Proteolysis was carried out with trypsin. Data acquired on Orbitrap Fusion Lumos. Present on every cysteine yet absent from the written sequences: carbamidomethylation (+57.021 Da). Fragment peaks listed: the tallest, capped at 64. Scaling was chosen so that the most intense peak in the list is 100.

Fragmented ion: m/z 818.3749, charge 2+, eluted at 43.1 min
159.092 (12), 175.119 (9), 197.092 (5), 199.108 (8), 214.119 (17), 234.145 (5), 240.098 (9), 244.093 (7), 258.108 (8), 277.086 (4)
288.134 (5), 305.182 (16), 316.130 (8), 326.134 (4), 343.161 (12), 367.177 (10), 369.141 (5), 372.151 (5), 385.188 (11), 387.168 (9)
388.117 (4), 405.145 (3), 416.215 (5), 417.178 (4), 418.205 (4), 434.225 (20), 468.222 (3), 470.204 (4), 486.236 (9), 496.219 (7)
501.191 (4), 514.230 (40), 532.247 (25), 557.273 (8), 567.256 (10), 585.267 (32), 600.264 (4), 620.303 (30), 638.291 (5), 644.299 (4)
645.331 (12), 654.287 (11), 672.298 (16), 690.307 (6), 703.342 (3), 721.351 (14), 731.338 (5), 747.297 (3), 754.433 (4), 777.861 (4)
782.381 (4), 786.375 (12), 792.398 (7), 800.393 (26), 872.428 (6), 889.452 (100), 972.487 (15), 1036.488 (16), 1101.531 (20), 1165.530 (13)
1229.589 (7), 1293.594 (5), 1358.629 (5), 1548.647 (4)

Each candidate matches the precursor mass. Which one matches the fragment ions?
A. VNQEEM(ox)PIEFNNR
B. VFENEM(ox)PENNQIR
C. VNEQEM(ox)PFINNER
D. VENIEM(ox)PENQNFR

Option C, VNEQEM(ox)PFINNER. b and y ions matched to peaks: 8 for A, 1 for B, 13 for C and 3 for D.

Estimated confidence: almost certain, 99%
Interpreted peaks: 175.119 y1 | 197.092 b2-NH3 | 214.119 b2 | 240.098 internal EQ-H2O | 244.093 internal NE | 258.108 internal EQ | 277.086 internal EM(ox) | 326.134 b3-NH3 | 343.161 b3 | 372.151 internal NEQ | 405.145 internal QEM(ox) | 418.205 y3 | 501.191 internal NEQE | 532.247 y4 | 600.264 b5 | 638.291 y10-H2O^2 | 645.331 y5 | 747.297 b6 | 786.375 prec-CH4SO^2 | 792.398 y6 | 872.428 y7-NH3 | 889.452 y7 | 972.487 y8-CH4SO | 1036.488 y8 | 1101.531 y9-CH4SO | 1165.530 y9 | 1229.589 y10-CH4SO | 1293.594 y10 | 1358.629 y11-CH4SO